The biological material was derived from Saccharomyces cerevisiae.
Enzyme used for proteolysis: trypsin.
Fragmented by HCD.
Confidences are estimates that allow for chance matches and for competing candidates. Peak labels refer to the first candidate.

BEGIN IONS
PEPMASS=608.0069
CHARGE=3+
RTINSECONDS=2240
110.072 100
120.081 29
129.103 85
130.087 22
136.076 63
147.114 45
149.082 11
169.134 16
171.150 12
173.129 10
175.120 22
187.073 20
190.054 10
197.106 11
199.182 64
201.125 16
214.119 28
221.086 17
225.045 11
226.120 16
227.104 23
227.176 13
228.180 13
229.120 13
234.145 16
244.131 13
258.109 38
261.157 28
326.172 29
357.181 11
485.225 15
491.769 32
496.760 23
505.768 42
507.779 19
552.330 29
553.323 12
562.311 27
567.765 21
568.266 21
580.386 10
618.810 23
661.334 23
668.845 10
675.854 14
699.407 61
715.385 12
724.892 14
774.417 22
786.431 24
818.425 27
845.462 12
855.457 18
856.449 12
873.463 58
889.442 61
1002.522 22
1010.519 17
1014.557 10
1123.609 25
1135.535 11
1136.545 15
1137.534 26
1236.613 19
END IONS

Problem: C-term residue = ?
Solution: Lysine, written K.

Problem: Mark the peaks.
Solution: Imm-H at 110.07, y1-H2O at 129.10, y1-NH3 at 130.09, Imm-Y at 136.08, y1 at 147.11, y2-NH3 at 244.13, y2 at 261.16, int(PEV) at 326.17, b9-H2O++ at 496.76, b9++ at 505.77, b5 at 552.33, b10++ at 562.31, y6 at 699.41, b6 at 715.39, b13++ at 724.89, b7 at 786.43, b8-H2O at 855.46, b8 at 873.46, b9 at 1010.52, b10 at 1123.61

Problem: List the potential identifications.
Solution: RAPLNYASHIPEVLNK (99%)
Another precursor seems to contribute: GGVIDLDNSVAR (2+), giving y1 at 175.12, b3 at 214.12, y6 at 661.33, y7 at 774.42, y8 at 889.44, y9 at 1002.52